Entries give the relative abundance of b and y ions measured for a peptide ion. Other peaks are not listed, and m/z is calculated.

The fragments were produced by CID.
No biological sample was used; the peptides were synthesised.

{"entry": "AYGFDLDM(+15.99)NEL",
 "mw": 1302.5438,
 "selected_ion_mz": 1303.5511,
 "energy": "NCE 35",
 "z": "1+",
 "MZ": [375.187, 439.198, 522.223, 554.225, 637.250, 667.309, 750.334, 782.336, 865.361, 929.371, 1012.429, 1043.414, 1069.451, 1172.456, 1232.514],
 "i": [1, 1, 5, 2, 10, 6, 11, 15, 14, 18, 8, 22, 43, 100, 5],
 "ann": ["y3", "b4", "y4", "b5", "y5", "b6", "y6", "b7", "y7", "b8", "y8", "b9", "y9", "b10", "y10"]}

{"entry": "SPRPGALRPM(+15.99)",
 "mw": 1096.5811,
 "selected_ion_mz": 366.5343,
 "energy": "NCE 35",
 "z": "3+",
 "MZ": [166.053, 171.100, 185.092, 210.107, 219.627, 248.137, 263.106, 266.649, 283.656, 302.168, 340.198, 341.193, 379.205, 418.248, 419.207, 438.246, 457.255, 466.775, 495.267, 505.782, 532.291, 566.305, 603.328, 660.350, 679.389, 757.403],
 "i": [3, 1, 4, 1, 1, 3, 26, 11, 17, 3, 11, 5, 9, 48, 29, 1, 28, 3, 8, 100, 22, 16, 2, 2, 1, 1],
 "ann": ["y1", "b3++", "b2", "y3++", "b4++", "b5++", "y2", "y4++", "b6++", "y5++", "b7++", "b3", "y7++", "b8++", "y3", "b4", "y8++", "b9++", "b5", "y9++", "y4", "b6", "y5", "y6", "b7", "y7"]}

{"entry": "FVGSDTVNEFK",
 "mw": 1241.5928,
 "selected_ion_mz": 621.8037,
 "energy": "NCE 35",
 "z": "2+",
 "MZ": [247.144, 294.181, 304.166, 369.195, 391.198, 423.224, 426.709, 470.225, 498.735, 506.225, 537.267, 548.269, 607.272, 636.335, 706.341, 737.383, 820.384, 852.410, 939.442, 949.426, 996.463, 1095.532, 1096.495],
 "i": [19, 5, 2, 1, 3, 2, 1, 1, 3, 4, 7, 7, 2, 4, 2, 7, 1, 9, 6, 4, 100, 1, 3],
 "ann": ["b2", "y2", "b3", "y6++", "b4", "y3", "y7++", "y8++", "y9++", "b5", "y4", "y10++", "b6", "y5", "b7", "y6", "b8", "y7", "y8", "b9", "y9", "y10", "b10"]}

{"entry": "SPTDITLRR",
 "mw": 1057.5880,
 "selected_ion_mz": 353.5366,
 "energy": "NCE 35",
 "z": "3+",
 "MZ": [166.114, 175.119, 185.092, 222.656, 273.180, 286.140, 329.722, 331.220, 387.235, 401.167, 437.759, 442.745, 444.304, 486.285, 514.251, 545.352, 615.298, 658.436, 728.383, 874.510],
 "i": [1, 1, 11, 1, 1, 1, 9, 1, 2, 1, 100, 1, 1, 2, 1, 1, 1, 1, 1, 1],
 "ann": ["y2++", "y1", "b2", "y3++", "y4++", "b3", "y5++", "y2", "y6++", "b4", "y7++", "b8++", "y3", "y8++", "b5", "y4", "b6", "y5", "b7", "y7"]}

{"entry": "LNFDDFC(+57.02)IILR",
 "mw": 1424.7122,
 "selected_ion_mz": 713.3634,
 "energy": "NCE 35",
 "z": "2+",
 "MZ": [228.134, 288.203, 375.203, 401.287, 411.239, 468.752, 490.230, 514.371, 526.266, 599.800, 605.257, 656.821, 674.402, 752.325, 821.470, 912.356, 936.497, 1025.440, 1051.524, 1138.524, 1198.593, 1251.608, 1312.635],
 "i": [25, 35, 15, 57, 1, 1, 12, 29, 1, 38, 19, 10, 69, 10, 58, 9, 56, 17, 77, 17, 100, 11, 3],
 "ann": ["b2", "y2", "b3", "y3", "y6++", "y7++", "b4", "y4", "y8++", "y9++", "b5", "y10++", "y5", "b6", "y6", "b7", "y7", "b8", "y8", "b9", "y9", "b10", "y10"]}

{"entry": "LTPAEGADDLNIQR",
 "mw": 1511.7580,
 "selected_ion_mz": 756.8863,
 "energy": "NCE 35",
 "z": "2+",
 "MZ": [215.139, 303.178, 312.192, 383.229, 416.262, 437.225, 472.743, 501.254, 512.271, 530.305, 565.775, 569.293, 601.294, 643.389, 700.344, 755.357, 758.416, 870.384, 873.442, 944.480, 983.468, 1001.501, 1097.511, 1130.544, 1201.581, 1210.595, 1298.634, 1338.654],
 "i": [1, 17, 1, 5, 17, 1, 1, 1, 16, 39, 6, 4, 2, 30, 24, 1, 3, 9, 52, 21, 20, 100, 8, 37, 7, 19, 34, 9],
 "ann": ["b2", "y2", "b3", "b4", "y3", "y7++", "y8++", "y9++", "b5", "y4", "y10++", "b6", "y11++", "y5", "y13++", "b8", "y6", "b9", "y7", "y8", "b10", "y9", "b11", "y10", "y11", "b12", "y12", "b13"]}

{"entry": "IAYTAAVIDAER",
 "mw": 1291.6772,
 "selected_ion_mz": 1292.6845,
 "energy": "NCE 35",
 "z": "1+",
 "MZ": [375.199, 449.239, 490.226, 520.277, 591.314, 603.310, 690.382, 702.378, 773.415, 803.466, 844.452, 918.493, 945.500, 989.530, 1108.563, 1118.573, 1179.600],
 "i": [100, 3, 20, 7, 29, 14, 35, 16, 26, 13, 31, 7, 23, 7, 38, 10, 13],
 "ann": ["y3", "b4", "y4", "b5", "b6", "y5", "b7", "y6", "y7", "b8", "y8", "b9", "y9", "b10", "y10", "b11", "y11"]}

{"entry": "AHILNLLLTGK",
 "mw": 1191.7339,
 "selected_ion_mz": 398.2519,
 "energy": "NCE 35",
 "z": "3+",
 "MZ": [147.113, 153.095, 204.134, 209.637, 218.139, 266.179, 275.161, 305.182, 322.187, 331.703, 379.742, 388.245, 418.266, 435.271, 436.284, 444.787, 492.826, 495.311, 531.350, 549.314, 644.434, 662.398, 758.477, 775.482, 888.567],
 "i": [2, 1, 2, 5, 1, 11, 3, 17, 1, 22, 48, 72, 100, 1, 9, 9, 1, 6, 21, 7, 2, 39, 1, 5, 1],
 "ann": ["y1", "y3++", "y2", "y4++", "b4++", "y5++", "b5++", "y3", "b3", "b6++", "y7++", "b7++", "y4", "b4", "y8++", "b8++", "y9++", "b9++", "y5", "b5", "y6", "b6", "y7", "b7", "b8"]}

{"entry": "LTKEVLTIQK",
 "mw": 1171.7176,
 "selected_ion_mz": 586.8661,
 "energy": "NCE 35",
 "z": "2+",
 "MZ": [215.139, 275.171, 286.176, 343.234, 351.231, 388.255, 393.242, 449.784, 472.277, 479.800, 489.303, 513.813, 530.324, 571.345, 602.387, 684.429, 701.456, 785.477, 830.498, 898.561, 958.593, 1026.619, 1059.641],
 "i": [4, 8, 1, 7, 1, 8, 1, 1, 29, 100, 44, 4, 24, 22, 36, 30, 50, 7, 82, 14, 25, 13, 2],
 "ann": ["b2", "y2", "b5++", "b3", "y6++", "y3", "b7++", "b8++", "b4", "y8++", "y4", "b9++", "y9++", "b5", "y5", "b6", "y6", "b7", "y7", "b8", "y8", "b9", "y9"]}

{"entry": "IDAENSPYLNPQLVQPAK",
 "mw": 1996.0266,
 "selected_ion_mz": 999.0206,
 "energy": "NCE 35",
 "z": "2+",
 "MZ": [300.155, 315.203, 429.198, 443.261, 542.330, 543.241, 554.330, 630.273, 655.414, 684.388, 727.904, 783.472, 784.925, 849.446, 880.525, 884.965, 890.389, 942.479, 994.568, 1003.473, 1107.652, 1117.516, 1214.569, 1270.715, 1342.627, 1367.768, 1454.800, 1455.711, 1554.780, 1568.843, 1682.838, 1697.886, 1768.923, 1779.891, 1850.928],
 "i": [1, 16, 2, 21, 12, 8, 1, 10, 10, 4, 2, 4, 4, 4, 100, 10, 8, 1, 1, 1, 16, 34, 1, 5, 3, 82, 18, 21, 23, 5, 19, 1, 1, 1, 2],
 "ann": ["b3", "y3", "b4", "y4", "y5", "b5", "y10++", "b6", "y6", "y12++", "y13++", "y7", "y14++", "y15++", "y8", "y16++", "b8", "y17++", "y9", "b9", "y10", "b10", "b11", "y11", "b12", "y12", "y13", "b13", "b14", "y14", "b15", "y15", "y16", "b16", "b17"]}

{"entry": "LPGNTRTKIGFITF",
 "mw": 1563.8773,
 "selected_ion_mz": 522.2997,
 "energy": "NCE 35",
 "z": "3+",
 "MZ": [166.086, 211.144, 267.134, 268.166, 320.182, 370.706, 380.218, 413.247, 463.771, 483.256, 491.296, 519.806, 527.286, 541.821, 584.308, 592.345, 639.357, 649.883, 677.878, 697.392, 700.406, 726.404, 740.405, 825.487, 868.500, 926.535, 981.584, 1038.605, 1082.636, 1183.683, 1185.674, 1297.726, 1354.748],
 "i": [10, 3, 10, 2, 1, 1, 2, 1, 2, 4, 1, 1, 1, 2, 4, 1, 1, 58, 51, 1, 61, 100, 1, 1, 1, 1, 1, 1, 1, 1, 1, 1, 1],
 "ann": ["y1", "b2", "y2", "b3", "b6++", "b7++", "y3", "y7++", "y8++", "b5", "b9++", "b10++", "y4", "y9++", "y5", "y10++", "b6", "b12++", "y12++", "y6", "b13++", "y13++", "b7", "y7", "b8", "y8", "b9", "b10", "y9", "y10", "b11", "y11", "y12"]}

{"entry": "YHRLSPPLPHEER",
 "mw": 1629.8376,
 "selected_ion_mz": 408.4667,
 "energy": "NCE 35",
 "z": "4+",
 "MZ": [151.068, 153.082, 175.119, 190.759, 190.776, 217.106, 223.110, 229.119, 252.138, 284.489, 285.635, 285.661, 293.156, 301.130, 304.162, 322.184, 325.507, 329.177, 334.162, 354.517, 354.535, 377.703, 392.212, 400.221, 426.230, 433.204, 439.230, 443.235, 444.246, 457.231, 482.772, 486.249, 487.756, 489.932, 531.272, 531.298, 570.263, 570.315, 587.814, 599.828, 657.347, 664.349, 667.316, 754.399, 780.400, 877.453, 964.536, 974.505],
 "i": [1, 1, 4, 1, 1, 1, 1, 5, 1, 4, 7, 7, 1, 10, 14, 1, 28, 38, 41, 4, 4, 13, 2, 49, 19, 26, 18, 5, 24, 3, 33, 4, 51, 100, 17, 17, 16, 16, 1, 2, 8, 3, 27, 1, 1, 2, 1, 1],
 "ann": ["b2++", "b3+++", "y1", "y4+++", "b4+++", "y3++", "y5+++", "b3++", "b6+++", "b7+++", "y4++", "b4++", "y7+++", "b2", "y2", "b8+++", "y8+++", "b5++", "y5++", "y9+++", "b9+++", "b6++", "y10+++", "b10+++", "b7++", "y3", "y7++", "b11+++", "y11+++", "b3", "b8++", "b12+++", "y8++", "y12+++", "y9++", "b9++", "y4", "b4", "y10++", "b10++", "b5", "b11++", "y5", "b6", "y6", "y7", "b8", "y8"]}